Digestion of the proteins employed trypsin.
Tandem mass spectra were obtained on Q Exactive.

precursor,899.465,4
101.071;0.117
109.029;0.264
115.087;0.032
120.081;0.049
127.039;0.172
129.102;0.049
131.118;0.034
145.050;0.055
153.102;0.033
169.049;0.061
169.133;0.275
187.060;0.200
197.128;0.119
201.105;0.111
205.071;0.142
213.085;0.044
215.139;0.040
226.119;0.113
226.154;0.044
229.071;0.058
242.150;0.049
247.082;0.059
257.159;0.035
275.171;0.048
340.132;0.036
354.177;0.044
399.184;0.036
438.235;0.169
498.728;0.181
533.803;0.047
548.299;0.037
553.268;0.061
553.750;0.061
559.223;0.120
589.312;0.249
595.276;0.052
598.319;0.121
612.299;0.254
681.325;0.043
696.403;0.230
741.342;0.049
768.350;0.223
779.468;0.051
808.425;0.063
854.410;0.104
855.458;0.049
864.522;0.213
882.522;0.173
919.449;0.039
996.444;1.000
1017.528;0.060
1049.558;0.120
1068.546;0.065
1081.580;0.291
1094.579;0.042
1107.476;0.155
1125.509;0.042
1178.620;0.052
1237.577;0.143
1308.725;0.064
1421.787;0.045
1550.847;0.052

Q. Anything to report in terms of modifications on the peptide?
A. No, there is none to report.

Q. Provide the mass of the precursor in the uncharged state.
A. 3593.831 Da, where the mass equals 4 times (m/z − 1.00728).

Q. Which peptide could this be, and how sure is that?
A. AGPQKTLPDSVTIIEPKEEQPVLQPMSQDYGAK (confidence 99%)

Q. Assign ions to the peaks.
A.
ion	m/z
a2	101.071
y1-H2O	129.102
int. PV-CO	169.133
int. PV	197.128
int. PD	213.085
int. TL	215.139
b3	226.119
int. PK	226.154
int. LQ	242.150
y3-H2O	257.159
y3	275.171
b4	354.177
int. PDSV	399.184
y4	438.235
y9^2+	498.728
y5	553.268
y10-H2O^2+	553.750
b12-H2O^2+	589.312
b12^2+	598.319
int. PKEEQ	612.299
y6	681.325
b7	696.403
y7	768.350
y9	996.444
b19^2+	1017.528
b20^2+	1081.580
b11	1094.579
y10-NH3	1107.476
b12-NH3	1178.620
y11	1237.577
b13	1308.725
b14	1421.787
b15	1550.847

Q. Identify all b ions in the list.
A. b3, b4, b7, b11, b12, b13, b14, b15, b19 and b20.